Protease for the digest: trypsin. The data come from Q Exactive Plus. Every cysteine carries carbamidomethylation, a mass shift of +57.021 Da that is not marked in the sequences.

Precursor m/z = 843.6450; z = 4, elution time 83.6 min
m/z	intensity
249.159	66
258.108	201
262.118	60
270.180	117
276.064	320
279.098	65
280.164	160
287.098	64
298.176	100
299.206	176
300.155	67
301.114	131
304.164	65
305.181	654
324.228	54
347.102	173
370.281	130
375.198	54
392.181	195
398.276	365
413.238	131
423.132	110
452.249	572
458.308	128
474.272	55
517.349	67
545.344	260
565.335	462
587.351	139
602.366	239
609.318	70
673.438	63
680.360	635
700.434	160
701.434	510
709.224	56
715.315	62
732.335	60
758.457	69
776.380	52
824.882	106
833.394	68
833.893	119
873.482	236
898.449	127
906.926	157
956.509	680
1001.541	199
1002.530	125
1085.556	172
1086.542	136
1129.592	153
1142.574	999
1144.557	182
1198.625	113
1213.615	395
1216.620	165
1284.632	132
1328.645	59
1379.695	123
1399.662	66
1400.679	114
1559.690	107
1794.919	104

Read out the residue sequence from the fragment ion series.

Precursor m/z 843.6450, charge 4+, neutral mass 3370.551 Da.

y series, reading in from the C-terminus, initial value water plus a proton (19.018):
y 305.181: +286.163 = unidentified residues
y 452.249: +147.068 = F
y 565.335: +113.086 = L/I
y 680.360: +115.025 = D
y 956.509: +276.149 = a gap that may be L/I + Y (this step gives no order)
y 1085.556: +129.047 = E
y 1142.574: +57.018 = G
y 1213.615: +71.041 = A
y 1284.632: +71.017 = A
y 1399.662: +115.030 = D
y 1559.690: +160.028 = C(+57.02)
Intact peptide (MH+) less the final y ion: 1811.87 = unidentified residues

b ladder, starting at 1.007 for a proton, read from the N-terminus:
b 299.206: +298.199 = unidentified residues
b 398.276: +99.070 = V
b 545.344: +147.068 = F
b 602.366: +57.022 = G
b 701.434: +99.068 = V
b 758.457: +57.023 = G
b 873.482: +115.025 = D
b 1001.541: +128.059 = Q
b 1129.592: +128.051 = Q
b 1216.620: +87.028 = S
b 1379.695: +163.075 = Y

The complement of y 1559.690 lies 433.18 from b 1379.695: unidentified residues

The steps fix <298.199>VFGVGDQQSY<433.18>CDAAGE<276.149>DLF<286.163>, where a mass stands for residues that they leave open. Mass does not tell L from I, so L stands for either.

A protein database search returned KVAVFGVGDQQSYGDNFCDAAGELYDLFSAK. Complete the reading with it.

The gap of 298.199 is KVA, calculated 298.200.
The gap of 433.18 is GDNF, calculated 433.160.
The gap of 276.149 is LY, calculated 276.147.
The gap of 286.163 is SAK, calculated 286.164.
The peptide's calculated mass is 3370.545 Da.

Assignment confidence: 0.99
Annotated peaks: [(258.108, "int. DAA"), (262.118, "int. NF"), (270.180, "int. VAV"), (276.064, "int. CD"), (279.098, "int. YD"), (287.098, "int. GDN"), (299.206, "b3"), (300.155, "int. GEL"), (301.114, "int. GDQ"), (304.164, "int. VFG"), (305.181, "y3"), (347.102, "int. CDA"), (370.281, "a4"), (392.181, "int. LYD"), (398.276, "b4"), (423.132, "int. FCD"), (452.249, "y4"), (517.349, "a5"), (545.344, "b5"), (565.335, "y5"), (602.366, "b6"), (673.438, "a7"), (680.360, "y6"), (701.434, "b7"), (758.457, "b8"), (776.380, "b15++"), (824.882, "b16-NH3++"), (833.394, "b16++"), (833.893, "b16++ 13C"), (873.482, "b9"), (906.926, "b17++"), (956.509, "y8"), (1001.541, "b10"), (1085.556, "y9"), (1129.592, "b11"), (1142.574, "y10"), (1198.625, "b12-H2O"), (1213.615, "y11"), (1216.620, "b12"), (1284.632, "y12"), (1379.695, "b13"), (1399.662, "y13"), (1559.690, "y14")]